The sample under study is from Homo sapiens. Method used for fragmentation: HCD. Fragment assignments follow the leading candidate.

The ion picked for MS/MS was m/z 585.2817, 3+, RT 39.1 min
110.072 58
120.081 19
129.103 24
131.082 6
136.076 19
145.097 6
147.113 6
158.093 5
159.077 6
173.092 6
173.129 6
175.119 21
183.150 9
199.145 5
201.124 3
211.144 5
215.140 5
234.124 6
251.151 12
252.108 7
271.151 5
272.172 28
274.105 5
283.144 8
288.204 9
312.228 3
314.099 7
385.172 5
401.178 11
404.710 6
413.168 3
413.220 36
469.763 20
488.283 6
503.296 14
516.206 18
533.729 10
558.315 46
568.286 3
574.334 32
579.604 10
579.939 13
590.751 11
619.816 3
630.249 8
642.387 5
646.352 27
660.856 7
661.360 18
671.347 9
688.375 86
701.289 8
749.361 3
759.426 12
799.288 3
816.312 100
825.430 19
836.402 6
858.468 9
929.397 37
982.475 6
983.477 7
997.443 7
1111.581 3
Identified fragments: {"H immonium": 110.072, "internal AT-CO": 145.097, "y1-NH3": 158.093, "internal AT": 173.092, "y1": 175.119, "internal LH": 251.151, "internal HN": 252.108, "y2": 288.204, "b3": 401.178, "y7-NH3++": 404.710, "y7++": 413.220, "y8++": 469.763, "y4": 503.296, "b4": 516.206, "b10++": 533.729, "y5": 574.334, "p-NH3+++": 579.604, "p-NH3+++ M+1": 579.939, "b11++": 590.751, "y12++": 619.816, "b6": 630.249, "y6-NH3": 671.347, "y6": 688.375, "b7": 701.289, "b8-NH3": 799.288, "b8": 816.312, "y7": 825.430, "b9": 929.397}
Likeliest peptide: REDDGGADLHNATNLR [0.99]
Mass error: +5.3 ppm | Explained intensity: 62% | From protein: Uncharacterized protein KIAA0930 (KIAA0930, Q6ICG6) | Protein positions: 333-348 | Taxon: Homo sapiens | Residues the ladder does not order: R1-D3, T13-N14